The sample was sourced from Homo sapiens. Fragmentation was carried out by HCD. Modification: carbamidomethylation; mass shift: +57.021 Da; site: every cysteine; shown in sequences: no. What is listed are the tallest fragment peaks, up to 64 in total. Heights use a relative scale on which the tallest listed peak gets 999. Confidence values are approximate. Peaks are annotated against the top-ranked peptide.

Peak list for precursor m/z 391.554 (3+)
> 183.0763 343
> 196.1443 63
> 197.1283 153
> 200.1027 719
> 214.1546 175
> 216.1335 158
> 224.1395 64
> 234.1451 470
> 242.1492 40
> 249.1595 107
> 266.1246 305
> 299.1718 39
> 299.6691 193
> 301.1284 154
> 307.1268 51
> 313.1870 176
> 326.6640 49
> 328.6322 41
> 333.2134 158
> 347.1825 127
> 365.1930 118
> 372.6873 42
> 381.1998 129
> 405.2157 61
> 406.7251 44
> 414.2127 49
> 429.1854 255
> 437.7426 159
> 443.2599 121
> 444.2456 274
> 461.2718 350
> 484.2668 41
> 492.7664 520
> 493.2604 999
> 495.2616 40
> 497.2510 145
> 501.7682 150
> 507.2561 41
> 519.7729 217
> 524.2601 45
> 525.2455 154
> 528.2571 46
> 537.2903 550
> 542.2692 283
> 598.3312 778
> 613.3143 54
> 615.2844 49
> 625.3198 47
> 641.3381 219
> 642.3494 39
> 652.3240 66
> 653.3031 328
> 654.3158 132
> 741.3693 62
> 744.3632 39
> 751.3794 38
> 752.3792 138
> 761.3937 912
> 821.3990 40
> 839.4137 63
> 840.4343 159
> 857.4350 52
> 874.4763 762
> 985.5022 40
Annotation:
200.1027 internal AQ
214.1546 internal QL-CO
216.1335 y2-H2O
234.1451 y2
242.1492 internal QL
266.1246 internal HQ
299.1718 b3
299.6691 y5++
301.1284 internal YH
313.1870 internal AQL
333.2134 y3
365.1930 internal HQV
372.6873 y6-NH3++
381.1998 y6++
405.2157 internal QLY
414.2127 internal LYH
429.1854 internal YHQ
437.7426 y7++
443.2599 y4-H2O
444.2456 y4-NH3
461.2718 y4
492.7664 y8-H2O++
493.2604 y8-NH3++
501.7682 y8++
528.2571 internal YHQV
537.2903 y9++
542.2692 internal QLYH
598.3312 y5
744.3632 y6-NH3
761.3937 y6
840.4343 b7
874.4763 y7
985.5022 y8-NH3
Possible identities: {"VAQLYHQVSK": "very strong"}
Mods: none | Bonds covered: 8 of 9 | Neutral mass: 1171.640 Da | Residues whose order the peaks leave open: S9-K10